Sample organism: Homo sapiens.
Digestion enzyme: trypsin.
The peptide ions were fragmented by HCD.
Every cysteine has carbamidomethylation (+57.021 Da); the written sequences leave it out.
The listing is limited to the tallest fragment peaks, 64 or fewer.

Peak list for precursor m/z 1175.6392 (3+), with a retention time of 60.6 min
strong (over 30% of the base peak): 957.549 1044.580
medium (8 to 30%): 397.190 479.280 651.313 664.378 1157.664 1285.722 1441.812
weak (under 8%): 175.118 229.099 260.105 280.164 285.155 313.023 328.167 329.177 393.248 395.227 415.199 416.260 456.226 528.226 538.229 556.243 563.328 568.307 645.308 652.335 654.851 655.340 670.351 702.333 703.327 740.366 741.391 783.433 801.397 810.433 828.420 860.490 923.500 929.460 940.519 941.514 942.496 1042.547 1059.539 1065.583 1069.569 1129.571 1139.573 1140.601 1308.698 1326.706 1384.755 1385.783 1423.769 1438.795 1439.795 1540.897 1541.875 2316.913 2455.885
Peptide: MQPVTIASLQASVLPMVSMVGVQLSPPVTFQLR
Estimated probability: 0.99
Formula: C158H266N40O44S3; Monoisotopic mass: 3523.8969 Da; Mass error: -0.3 ppm; Share of listed intensity explained: 77%; Protein match: Nucleoplasmin-2 (NPM2, Q86SE8); Protein positions: 75-107; Residues the ladder does not order: M1-Q2, P3-V4, T5-I6, S12-V13, P15-M19, G21-V22, P27-V28, Q31-L32
Assignments: 175.118 y1, 416.260 y3, 563.328 y4, 664.378 y5, 860.490 y7, 957.549 y8, 479.280 y8²⁺, 1044.580 y9, 1157.664 y10, 1285.722 y11, 1441.812 y13, 1540.897 y14, 260.105 b2, 456.226 b4, 670.351 b6, 741.391 b7, 828.420 b8, 941.514 b9, 1069.569 b10, 1140.601 b11, 1326.706 b13, 1439.795 b14, 940.519 y8-NH3, 923.500 b9-H2O, 1308.698 b13-H2O, 229.099 internal PM, 285.155 internal GVQ, 328.167 internal PMV, 395.227 internal LSPP, 415.199 internal PMVS, 645.308 internal PMVSMV